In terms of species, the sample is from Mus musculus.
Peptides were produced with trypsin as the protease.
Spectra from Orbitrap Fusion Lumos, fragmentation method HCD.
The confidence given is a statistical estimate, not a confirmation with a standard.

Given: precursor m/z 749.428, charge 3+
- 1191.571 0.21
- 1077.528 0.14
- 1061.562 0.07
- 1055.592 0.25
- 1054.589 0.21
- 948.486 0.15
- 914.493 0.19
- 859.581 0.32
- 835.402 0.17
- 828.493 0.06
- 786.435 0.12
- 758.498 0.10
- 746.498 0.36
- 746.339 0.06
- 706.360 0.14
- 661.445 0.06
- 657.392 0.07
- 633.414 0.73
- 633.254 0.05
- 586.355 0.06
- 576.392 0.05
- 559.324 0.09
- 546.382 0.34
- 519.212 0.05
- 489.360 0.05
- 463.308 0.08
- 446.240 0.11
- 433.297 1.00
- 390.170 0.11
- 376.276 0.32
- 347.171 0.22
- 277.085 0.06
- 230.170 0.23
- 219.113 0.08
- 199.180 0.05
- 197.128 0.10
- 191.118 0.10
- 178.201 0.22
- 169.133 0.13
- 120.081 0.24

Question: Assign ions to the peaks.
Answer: 376.28 y1 +K[TMT6plex], 433.30 y2 +G, 546.38 y3 +L, 633.41 y4 +S, 746.50 y5 +I, 859.58 y6 +L, 219.11 b2 +AF, 347.17 b3 +Q, 446.24 b4 +V, 559.32 b5 +L, 706.36 b6 +M[Oxidation], 835.40 b7 +E, 948.49 b8 +L, 1077.53 b9 +E, 1191.57 b10 +N, 191.12 a2, 169.13 PV-CO internal, 197.13 PV internal, 277.09 M[Oxidation]E internal, 390.17 LM[Oxidation]E internal, 519.21 M[Oxidation]ELE internal, 120.08 immonium F, 230.17 tag ion

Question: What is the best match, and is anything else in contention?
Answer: {"AFQVLM[Oxidation]ELENPVLISLGK[TMT6plex]": "99%"}

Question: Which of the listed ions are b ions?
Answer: b2, b3, b4, b5, b6, b7, b8, b9 and b10.

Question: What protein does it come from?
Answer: Phospholysine phosphohistidine inorganic pyrophosphate phosphatase (Lhpp, Q9D7I5), residues 138 to 155.

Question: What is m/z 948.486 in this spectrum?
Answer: The peak at m/z 948.486 is the ion b8, which here means the first 8 residues (AFQVLMEL), charge 1+.

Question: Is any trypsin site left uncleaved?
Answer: Count: 0.